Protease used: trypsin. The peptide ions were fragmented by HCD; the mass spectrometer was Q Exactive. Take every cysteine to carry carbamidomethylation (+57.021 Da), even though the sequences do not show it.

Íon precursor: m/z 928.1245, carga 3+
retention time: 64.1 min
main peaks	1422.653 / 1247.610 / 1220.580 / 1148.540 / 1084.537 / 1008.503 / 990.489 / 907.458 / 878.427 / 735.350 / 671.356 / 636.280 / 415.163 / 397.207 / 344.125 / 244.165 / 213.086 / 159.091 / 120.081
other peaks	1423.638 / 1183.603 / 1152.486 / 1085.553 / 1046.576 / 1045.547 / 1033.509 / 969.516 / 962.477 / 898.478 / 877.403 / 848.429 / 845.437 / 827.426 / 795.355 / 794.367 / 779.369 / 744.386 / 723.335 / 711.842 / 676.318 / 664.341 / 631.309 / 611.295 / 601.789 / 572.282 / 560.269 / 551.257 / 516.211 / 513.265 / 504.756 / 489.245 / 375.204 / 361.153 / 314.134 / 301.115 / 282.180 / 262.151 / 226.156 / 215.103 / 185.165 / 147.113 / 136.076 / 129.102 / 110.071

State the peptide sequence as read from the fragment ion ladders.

Precursor neutral mass is 2781.352 Da (m/z 928.1245, charge state 3+).

y ions read from the C-terminal end; the starting point is water plus a proton (19.018):
y1 147.113: +128.095 = K
y2 244.165: +97.052 = P
y3 375.204: +131.039 = M
y4 489.245: +114.041 = N
y5 636.280: +147.035 = M(+15.99)
y6 735.350: +99.070 = V
y7 848.429: +113.079 = L/I
y8 962.477: +114.048 = N
y9 1033.509: +71.032 = A
y10 1148.540: +115.031 = D
y11 1247.610: +99.070 = V
From the last y ion up to MH+: 1534.75 = an unread stretch

b-ion series, N-terminus onward, starting at 1.007 (a proton):
b(n) 560.269: +559.262 = an unread stretch
b(n) 723.335: +163.066 = Y
b(n) 794.367: +71.032 = A
b(n) 907.458: +113.091 = L/I
b(n) 1008.503: +101.045 = T
b(n) 1220.580: +212.077 = a gap, perhaps D + P
b(n) 1422.653: +202.073 = a gap, perhaps A + M, or D + S

The complement of y 1247.610 lies 113.10 from b 1422.653: L/I

These steps get as far as [559.262]YALT[212.077][202.073]LVDANLVM(ox)NMPK, leaving the gaps open. L = Leu or Ile.

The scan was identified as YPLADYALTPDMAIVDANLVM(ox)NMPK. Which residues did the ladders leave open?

559.262: YPLAD, 559.264 by calculation
212.077: PD, 212.080 by calculation
202.073: MA, 202.078 by calculation
Calculated mass 2781.343 Da; observed 2781.352 Da.

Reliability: 98%
Fragment assignments:
y1	147.11
y2	244.17
y3	375.20
y4	489.25
y5	636.28
y6	735.35
y7	848.43
y8	962.48
y9	1033.51
y10	1148.54
y11	1247.61
b5	560.27
b6	723.34
b7	794.37
b8	907.46
b9	1008.50
b11	1220.58
b13	1422.65
y1-18	129.10
y2-18	226.16
y5-64	572.28
y6-64	671.36
y8-64	898.48
y9-64	969.52
y10-64	1084.54
y11-64	1183.60
b9-18	990.49
internal PD	213.09
internal VD	215.10
internal PLA	282.18
internal DAN	301.12
internal TPD	314.13
internal PDM	344.13
internal VM(ox)N	361.15
internal PLAD	397.21
internal PDMA	415.16
internal PLADYA	631.31
Imm-Y	136.08